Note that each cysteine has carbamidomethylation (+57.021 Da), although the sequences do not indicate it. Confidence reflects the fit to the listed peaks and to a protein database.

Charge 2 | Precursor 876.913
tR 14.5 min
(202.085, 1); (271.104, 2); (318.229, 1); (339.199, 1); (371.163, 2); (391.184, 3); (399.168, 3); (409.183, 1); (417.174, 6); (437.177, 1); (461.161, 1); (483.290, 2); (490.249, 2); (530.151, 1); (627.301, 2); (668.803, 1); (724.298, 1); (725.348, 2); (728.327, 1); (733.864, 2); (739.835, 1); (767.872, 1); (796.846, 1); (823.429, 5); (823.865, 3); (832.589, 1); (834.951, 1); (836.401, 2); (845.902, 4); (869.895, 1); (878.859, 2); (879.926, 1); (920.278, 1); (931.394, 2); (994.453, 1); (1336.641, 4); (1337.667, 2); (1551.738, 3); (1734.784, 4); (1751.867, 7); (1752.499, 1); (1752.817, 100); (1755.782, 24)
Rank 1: NSSQPGDMIPVHVDEK (probable)
Modified residues: none
Monoisotopic mass: 1751.8148 Da
Taxon: Akkermansia muciniphila
Observed mass: 1751.811 Da
Assignments: 1752.82 -> parent, 417.17 -> b4, 823.43 -> y7, 1336.64 -> y12, 391.18 -> y3, 1551.74 -> y14, 399.17 -> b4-H2O, 490.25 -> y4, 271.10 -> b3-H2O, 627.30 -> y5, 767.87 -> y14-NH3^2, 202.09 -> b2

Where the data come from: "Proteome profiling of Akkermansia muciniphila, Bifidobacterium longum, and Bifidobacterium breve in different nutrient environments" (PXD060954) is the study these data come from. The material is from Akkermansia muciniphila ATCC BAA-835. The sample: strain: ATCC BAA-835; treatment: monoculture; medium: BHI base medium; material: cell pellet; time: 24 h. Digestion was done with trypsin. Instrument: timsTOF Pro.